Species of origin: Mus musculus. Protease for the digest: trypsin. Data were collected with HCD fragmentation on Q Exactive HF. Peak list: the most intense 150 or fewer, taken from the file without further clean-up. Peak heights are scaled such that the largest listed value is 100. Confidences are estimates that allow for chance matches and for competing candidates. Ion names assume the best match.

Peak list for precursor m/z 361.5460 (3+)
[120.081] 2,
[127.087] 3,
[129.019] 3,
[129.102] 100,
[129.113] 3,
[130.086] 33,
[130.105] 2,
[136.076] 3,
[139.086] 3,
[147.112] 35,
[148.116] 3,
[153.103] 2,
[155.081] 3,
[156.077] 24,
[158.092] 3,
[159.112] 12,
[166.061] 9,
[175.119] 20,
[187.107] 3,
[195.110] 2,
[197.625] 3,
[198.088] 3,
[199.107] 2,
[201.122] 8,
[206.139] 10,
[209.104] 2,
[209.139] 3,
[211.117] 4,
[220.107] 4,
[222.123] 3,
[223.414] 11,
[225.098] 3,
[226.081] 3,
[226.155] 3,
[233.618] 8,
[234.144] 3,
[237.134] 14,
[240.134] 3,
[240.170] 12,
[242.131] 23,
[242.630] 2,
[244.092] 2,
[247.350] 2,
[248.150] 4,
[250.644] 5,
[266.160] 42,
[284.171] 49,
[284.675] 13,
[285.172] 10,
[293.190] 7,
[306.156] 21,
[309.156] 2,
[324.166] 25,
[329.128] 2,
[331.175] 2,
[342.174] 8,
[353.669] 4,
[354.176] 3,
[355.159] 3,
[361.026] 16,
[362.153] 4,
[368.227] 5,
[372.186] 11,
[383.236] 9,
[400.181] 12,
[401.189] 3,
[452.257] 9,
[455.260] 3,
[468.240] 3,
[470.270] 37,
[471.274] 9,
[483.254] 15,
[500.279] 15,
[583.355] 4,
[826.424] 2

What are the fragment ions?
b2++	129.102
y2+	284.171
y2-H2O+	266.160
y4+	470.270
y1+	147.112
y1-NH3+	130.086
int SVH	324.166
b4-NH3++	242.131
int SVH-H2O	306.156
b4-NH3+	483.254
b4+	500.279
int VH	237.134
int SV-CO	159.112
b2-NH3+	240.170
int KQD	372.186
y2+ M+1	285.172
y4+ M+1	471.274
y4-H2O+	452.257
y3+	383.236
int IS	201.122
b4++	250.644
b3-NH3+	368.227
y5+	583.355
y1+ M+1	148.116
int VH-CO	209.139
int SV	187.107
b4-NH3++ M+1	242.630
int QD	244.092

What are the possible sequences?
1) KKQDISVHK (almost certain, 99%)